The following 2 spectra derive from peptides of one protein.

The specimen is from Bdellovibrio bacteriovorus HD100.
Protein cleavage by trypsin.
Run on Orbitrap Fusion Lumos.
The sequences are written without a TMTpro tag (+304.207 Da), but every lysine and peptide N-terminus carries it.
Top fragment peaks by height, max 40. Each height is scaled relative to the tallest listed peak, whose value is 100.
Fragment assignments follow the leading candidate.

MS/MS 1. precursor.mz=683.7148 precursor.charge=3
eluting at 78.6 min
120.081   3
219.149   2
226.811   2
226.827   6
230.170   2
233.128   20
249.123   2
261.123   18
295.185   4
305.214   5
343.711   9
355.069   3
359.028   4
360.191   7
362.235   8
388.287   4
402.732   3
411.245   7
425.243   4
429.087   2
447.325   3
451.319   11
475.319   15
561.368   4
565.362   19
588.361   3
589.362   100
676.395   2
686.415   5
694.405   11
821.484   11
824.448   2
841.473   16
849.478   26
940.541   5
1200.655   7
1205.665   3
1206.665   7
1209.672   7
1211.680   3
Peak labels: 589.362 -> b3+; 849.478 -> b5+; 233.128 -> int(PY-CO); 565.362 -> y2+; 261.123 -> int(PY); 841.473 -> y4+; 475.319 -> b2+; 694.405 -> y3+; 821.484 -> a5+; 451.319 -> y1+; 362.235 -> b1+; 1200.655 -> y7+; 360.191 -> int(PYV); 686.415 -> b4+; 940.541 -> y5+; 305.214 -> tag ion; 561.368 -> a3+; 447.325 -> a2+; 120.081 -> immonium F; 676.395 -> y3-H2O+; 824.448 -> y4-NH3+
Rank 1: GINPYPYVFENK - almost certain

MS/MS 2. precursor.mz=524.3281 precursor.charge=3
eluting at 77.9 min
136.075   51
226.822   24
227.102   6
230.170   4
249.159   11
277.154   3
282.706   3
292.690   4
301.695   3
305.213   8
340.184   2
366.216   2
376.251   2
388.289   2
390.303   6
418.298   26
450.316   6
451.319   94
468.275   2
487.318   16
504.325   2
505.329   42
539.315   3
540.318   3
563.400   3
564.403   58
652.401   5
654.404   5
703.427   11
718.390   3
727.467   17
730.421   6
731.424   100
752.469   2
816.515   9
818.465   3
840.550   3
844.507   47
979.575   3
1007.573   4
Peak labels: 731.424 -> b4+; 451.319 -> y1+; 564.403 -> y2+; 136.075 -> immonium Y; 844.507 -> b5+; 505.329 -> b2+; 418.298 -> b1+; 727.467 -> y3+; 487.318 -> b2-H2O+; 249.159 -> int(LY-CO); 703.427 -> a4+; 816.515 -> a5+; 305.213 -> tag ion; 227.102 -> int(PE); 390.303 -> a1+; 1007.573 -> b6+; 840.550 -> y4+; 282.706 -> y2++; 979.575 -> a6+; 277.154 -> int(LY); 340.184 -> int(PEL)
Rank 1: ISPELYLK - almost certain

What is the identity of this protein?
Lysine--tRNA ligase (lysS, Q6MKP9).

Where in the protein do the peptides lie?
GINPYPYVFENK (35-46), ISPELYLK (240-247).

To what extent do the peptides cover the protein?
The peptides cover 20 of the 504 residues, i.e. 4%.